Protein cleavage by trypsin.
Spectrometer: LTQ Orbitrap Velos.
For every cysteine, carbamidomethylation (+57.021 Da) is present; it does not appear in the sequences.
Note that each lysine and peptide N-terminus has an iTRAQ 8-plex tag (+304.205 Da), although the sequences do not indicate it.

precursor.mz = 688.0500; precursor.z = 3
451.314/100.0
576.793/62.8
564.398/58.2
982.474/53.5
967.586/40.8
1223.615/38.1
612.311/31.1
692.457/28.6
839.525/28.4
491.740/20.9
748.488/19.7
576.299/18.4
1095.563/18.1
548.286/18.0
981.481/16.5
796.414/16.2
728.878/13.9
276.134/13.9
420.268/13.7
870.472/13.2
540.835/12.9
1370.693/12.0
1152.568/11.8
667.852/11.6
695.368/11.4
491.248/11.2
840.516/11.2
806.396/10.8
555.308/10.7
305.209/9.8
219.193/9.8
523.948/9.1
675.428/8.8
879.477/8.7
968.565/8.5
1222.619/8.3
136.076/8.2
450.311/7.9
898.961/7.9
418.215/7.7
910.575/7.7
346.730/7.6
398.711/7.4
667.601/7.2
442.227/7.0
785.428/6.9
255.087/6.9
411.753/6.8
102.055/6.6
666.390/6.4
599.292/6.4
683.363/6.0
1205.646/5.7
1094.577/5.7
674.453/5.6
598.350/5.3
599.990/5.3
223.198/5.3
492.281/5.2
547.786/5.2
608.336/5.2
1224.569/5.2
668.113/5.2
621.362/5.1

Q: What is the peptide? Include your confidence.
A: N(+0.98)GAFTGEIGAFQIK
Certainty: 98%

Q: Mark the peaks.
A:
imm. E: 102.055
int FQ: 276.134
intact tag: 305.209
y3^2: 346.730
y4-NH3^2: 411.753
y4^2: 420.268
y1: 451.314
y7^2: 540.835
y2: 564.398
y3-NH3: 675.428
y3: 692.457
b4: 695.368
b5: 796.414
y4: 839.525
y5: 910.575
y6: 967.586
b7: 982.474
b8: 1095.563
b9: 1152.568
b10: 1223.615
b11: 1370.693

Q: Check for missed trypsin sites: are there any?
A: No site was missed.